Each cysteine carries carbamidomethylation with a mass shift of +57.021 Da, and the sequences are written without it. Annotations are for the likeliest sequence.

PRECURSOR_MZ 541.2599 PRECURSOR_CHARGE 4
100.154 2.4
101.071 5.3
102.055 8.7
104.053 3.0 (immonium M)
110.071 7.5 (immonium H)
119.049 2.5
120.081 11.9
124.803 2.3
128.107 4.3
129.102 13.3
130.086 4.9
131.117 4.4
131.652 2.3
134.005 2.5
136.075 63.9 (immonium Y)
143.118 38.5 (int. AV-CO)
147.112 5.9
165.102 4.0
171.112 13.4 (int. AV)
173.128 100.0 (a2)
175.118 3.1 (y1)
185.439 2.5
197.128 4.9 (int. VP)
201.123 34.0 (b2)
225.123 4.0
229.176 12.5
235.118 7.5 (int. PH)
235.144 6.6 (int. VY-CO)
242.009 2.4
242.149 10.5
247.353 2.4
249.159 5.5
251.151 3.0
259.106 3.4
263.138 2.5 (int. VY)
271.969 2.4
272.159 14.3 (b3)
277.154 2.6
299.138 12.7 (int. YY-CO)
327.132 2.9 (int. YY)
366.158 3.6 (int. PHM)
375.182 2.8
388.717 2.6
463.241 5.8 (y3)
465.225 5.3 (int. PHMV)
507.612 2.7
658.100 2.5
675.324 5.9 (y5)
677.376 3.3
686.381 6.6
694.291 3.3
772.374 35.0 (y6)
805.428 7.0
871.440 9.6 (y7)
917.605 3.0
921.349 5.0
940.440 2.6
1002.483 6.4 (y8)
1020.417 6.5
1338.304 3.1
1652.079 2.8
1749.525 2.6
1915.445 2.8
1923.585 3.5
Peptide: SIAVYYDNPHMVPPDKCR, probability 0.90
Mods: only the fixed ones
Monoisotopic mass: 2161.0085 Da
Explained intensity: 67%
Protein match: Testis-expressed protein 264 (TEX264, Q9Y6I9)
Residues: 76-93
Organism: Homo sapiens
Neutral mass: 2161.010 Da
Stretches of unproven order: S1-I2, V4-H10, P14-D15, K16-C17

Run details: The sample analysed here came from Homo sapiens. Conditions of this sample: strain: HEK293T; material: cells, streptavidin pull-down of biotinylated proteins; treatment: biotin; dose: 500 µM biotin; time: 3 h biotin labelling; medium: DMEM with 10% fetal bovine serum. Digestion enzyme: trypsin. Spectra were acquired by HCD fragmentation; the instrument was LTQ Orbitrap Velos.